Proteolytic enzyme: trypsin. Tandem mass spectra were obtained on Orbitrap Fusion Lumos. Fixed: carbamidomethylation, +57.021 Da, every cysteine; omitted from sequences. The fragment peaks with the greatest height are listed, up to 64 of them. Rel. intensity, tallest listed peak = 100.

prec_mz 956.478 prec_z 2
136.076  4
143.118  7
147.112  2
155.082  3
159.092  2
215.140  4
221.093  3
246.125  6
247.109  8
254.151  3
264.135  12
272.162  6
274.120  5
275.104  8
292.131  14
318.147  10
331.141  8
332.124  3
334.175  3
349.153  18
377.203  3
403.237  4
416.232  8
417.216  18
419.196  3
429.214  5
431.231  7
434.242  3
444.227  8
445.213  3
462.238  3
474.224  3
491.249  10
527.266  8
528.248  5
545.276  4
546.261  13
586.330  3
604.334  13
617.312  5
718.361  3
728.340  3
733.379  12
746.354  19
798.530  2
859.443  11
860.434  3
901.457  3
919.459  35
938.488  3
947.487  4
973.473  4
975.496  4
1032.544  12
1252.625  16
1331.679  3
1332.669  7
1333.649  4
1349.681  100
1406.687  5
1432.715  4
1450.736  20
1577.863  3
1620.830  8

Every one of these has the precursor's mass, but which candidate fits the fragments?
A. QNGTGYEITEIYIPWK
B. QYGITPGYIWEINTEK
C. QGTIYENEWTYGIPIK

QYGITPGYIWEINTEK, candidate B.

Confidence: secure, 99%
Matched peaks:
136.08 Y immonium
147.11 y1
155.08 int. PG
159.09 W immonium
215.14 int. IT
221.09 int. YG
254.15 int. GIT-H2O
264.14 a2
272.16 int. GIT
274.12 b2-H2O
275.10 b2-NH3
292.13 b2
318.15 int. PGY
331.14 b3-H2O
332.12 b3-NH3
334.18 int. YGI
349.15 b3
377.20 y3
419.20 int. TPGY
429.21 int. IWE
431.23 int. PGYI
434.24 a4
444.23 b4-H2O
445.21 b4-NH3
462.24 b4
474.22 y4-NH3
491.25 y4
545.28 b5-H2O
546.26 b5-NH3
604.33 y5
617.31 int. PGYIW
733.38 y6
746.35 int. PGYIWE
919.46 y7
947.49 precursor-H2O^2
975.50 b9-H2O
1032.54 y8
1252.63 y10
1331.68 y11-H2O
1349.68 y11
1432.72 y12-H2O
1450.74 y12
1620.83 y14